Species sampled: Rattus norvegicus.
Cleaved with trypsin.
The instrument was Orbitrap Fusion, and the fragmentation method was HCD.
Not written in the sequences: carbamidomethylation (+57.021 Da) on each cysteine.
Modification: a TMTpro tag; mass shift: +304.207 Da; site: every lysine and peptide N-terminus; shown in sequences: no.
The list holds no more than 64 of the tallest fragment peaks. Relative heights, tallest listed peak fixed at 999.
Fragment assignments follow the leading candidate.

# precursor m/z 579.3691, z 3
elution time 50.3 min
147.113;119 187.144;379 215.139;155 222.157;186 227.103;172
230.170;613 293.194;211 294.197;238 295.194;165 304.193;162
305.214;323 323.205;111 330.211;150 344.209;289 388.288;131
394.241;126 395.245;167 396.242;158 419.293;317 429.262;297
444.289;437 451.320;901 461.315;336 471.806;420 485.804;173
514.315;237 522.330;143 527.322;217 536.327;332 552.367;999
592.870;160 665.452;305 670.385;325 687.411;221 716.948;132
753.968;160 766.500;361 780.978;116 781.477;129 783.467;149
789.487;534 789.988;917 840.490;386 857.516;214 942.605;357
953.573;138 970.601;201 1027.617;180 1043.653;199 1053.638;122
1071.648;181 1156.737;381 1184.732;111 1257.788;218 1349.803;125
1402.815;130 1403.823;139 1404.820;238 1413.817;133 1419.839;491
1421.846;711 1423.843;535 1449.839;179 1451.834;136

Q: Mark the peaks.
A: 451.32 = y1 +K, 552.37 = y2 +T, 665.45 = y3 +L, 766.50 = y4 +T, 461.32 = b1 +R, 687.41 = b3 +PE, 344.21 = b3^2, 857.52 = b5 +LG, 429.26 = b5^2, 970.60 = b6 +I, 485.80 = b6^2, 1071.65 = b7 +T, 536.33 = b7^2, 1184.73 = b8 +L, 592.87 = b8^2, 670.39 = b3-NH3, 783.47 = b4-NH3, 840.49 = b5-NH3, 953.57 = b6-NH3, 1053.64 = b7-H2O, 527.32 = b7-H2O^2, 942.61 = a6, 1043.65 = a7, 1156.74 = a8, 305.21 = cleaved tag

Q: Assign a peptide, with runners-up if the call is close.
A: RPELGITLTK, probability 99%